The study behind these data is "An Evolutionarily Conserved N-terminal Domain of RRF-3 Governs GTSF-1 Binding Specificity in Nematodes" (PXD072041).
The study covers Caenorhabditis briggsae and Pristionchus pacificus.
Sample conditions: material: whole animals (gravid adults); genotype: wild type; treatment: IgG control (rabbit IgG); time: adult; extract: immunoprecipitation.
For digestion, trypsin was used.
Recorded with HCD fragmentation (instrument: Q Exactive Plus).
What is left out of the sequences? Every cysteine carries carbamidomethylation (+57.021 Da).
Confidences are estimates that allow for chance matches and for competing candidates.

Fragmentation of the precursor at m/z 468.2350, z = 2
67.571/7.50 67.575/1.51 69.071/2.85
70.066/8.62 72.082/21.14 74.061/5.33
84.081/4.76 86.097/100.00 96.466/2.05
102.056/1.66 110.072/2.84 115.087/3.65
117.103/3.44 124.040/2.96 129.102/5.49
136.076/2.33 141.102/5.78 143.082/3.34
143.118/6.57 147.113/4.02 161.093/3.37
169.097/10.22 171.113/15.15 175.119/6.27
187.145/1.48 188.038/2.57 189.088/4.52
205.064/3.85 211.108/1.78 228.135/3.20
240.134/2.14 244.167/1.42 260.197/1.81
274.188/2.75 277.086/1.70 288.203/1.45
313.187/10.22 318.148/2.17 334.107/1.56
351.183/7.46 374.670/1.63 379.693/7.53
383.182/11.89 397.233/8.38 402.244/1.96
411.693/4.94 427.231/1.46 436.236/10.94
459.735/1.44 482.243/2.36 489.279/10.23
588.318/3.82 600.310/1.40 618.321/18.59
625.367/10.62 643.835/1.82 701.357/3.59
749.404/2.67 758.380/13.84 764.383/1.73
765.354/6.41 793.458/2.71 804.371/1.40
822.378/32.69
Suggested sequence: IGM(ox)ESNLR
Probability: 99%
Runners-up: nothing close
Molecular formula: C37H66N12O14S
Precursor mass error: +1.3 ppm
Bonds covered: 7 of 7
From protein: Fibronectin type-III domain-containing protein (WBGene00107389, A0A8R1UDF7)
Residues: 3825-3832
Measured neutral mass: 934.455 Da
Residues whose order the peaks leave open: none
Fragment annotation: 86.097 imm L/I, 102.056 imm E, 143.118 a(2), 171.113 b(2), 175.119 y(1), 205.064 int. GM(ox), 228.135 int. NL, 277.086 int. M(ox)E, 288.203 y(2), 318.148 b(3), 334.107 int. GM(ox)E, 351.183 y(6)-CH4SO^2, 374.670 y(6)-NH3^2, 379.693 y(7)-CH4SO^2, 383.182 y(6)^2, 402.244 y(3), 411.693 y(7)^2, 436.236 p-CH4SO^2, 489.279 y(4), 600.310 y(5)-H2O, 618.321 y(5), 701.357 y(6)-CH4SO, 758.380 y(7)-CH4SO, 765.354 y(6), 804.371 y(7)-H2O, 822.378 y(7)